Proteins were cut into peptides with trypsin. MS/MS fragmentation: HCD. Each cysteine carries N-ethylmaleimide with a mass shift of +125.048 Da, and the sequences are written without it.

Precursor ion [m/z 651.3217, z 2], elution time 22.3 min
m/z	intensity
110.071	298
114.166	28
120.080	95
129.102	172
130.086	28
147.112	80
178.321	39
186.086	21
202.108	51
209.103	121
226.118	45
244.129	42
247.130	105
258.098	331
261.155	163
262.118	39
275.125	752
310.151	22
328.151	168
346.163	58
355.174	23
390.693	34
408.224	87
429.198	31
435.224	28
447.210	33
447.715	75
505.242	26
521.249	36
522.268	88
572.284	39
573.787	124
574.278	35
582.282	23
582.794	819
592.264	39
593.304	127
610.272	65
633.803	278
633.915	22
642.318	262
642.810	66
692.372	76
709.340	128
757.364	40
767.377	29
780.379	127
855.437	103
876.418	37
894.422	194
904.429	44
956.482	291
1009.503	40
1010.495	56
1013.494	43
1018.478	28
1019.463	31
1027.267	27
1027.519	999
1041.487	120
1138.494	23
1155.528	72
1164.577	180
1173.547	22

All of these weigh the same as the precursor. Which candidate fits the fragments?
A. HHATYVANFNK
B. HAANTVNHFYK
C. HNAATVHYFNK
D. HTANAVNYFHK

A (HHATYVANFNK).

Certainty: secure, 99%
Peak identities: Imm-H = 110.071, Imm-F = 120.080, y1-18 = 129.102, y1-17 = 130.086, y1 = 147.112, int. AN = 186.086, int. HA = 209.103, y2-17 = 244.129, a2 = 247.130, y2 = 261.155, int. NF = 262.118, b2 = 275.125, int. HAT = 310.151, b3-18 = 328.151, b3 = 346.163, b6(2+) = 355.174, b7(2+) = 390.693, y3 = 408.224, b4-18 = 429.198, int. ATYV = 435.224, b4 = 447.210, b8(2+) = 447.715, y4-17 = 505.242, b9(2+) = 521.249, y4 = 522.268, y10-18(2+) = 573.787, y10-17(2+) = 574.278, a5 = 582.282, y10(2+) = 582.794, b5-18 = 592.264, y5 = 593.304, b5 = 610.272, parent-18(2+) = 642.318, parent-17(2+) = 642.810, y6 = 692.372, b6 = 709.340, b7 = 780.379, y7 = 855.437, b8-18 = 876.418, b8 = 894.422, y8 = 956.482, y9-18 = 1009.503, y9-17 = 1010.495, a9 = 1013.494, y9 = 1027.519, b9 = 1041.487, b10 = 1155.528, y10 = 1164.577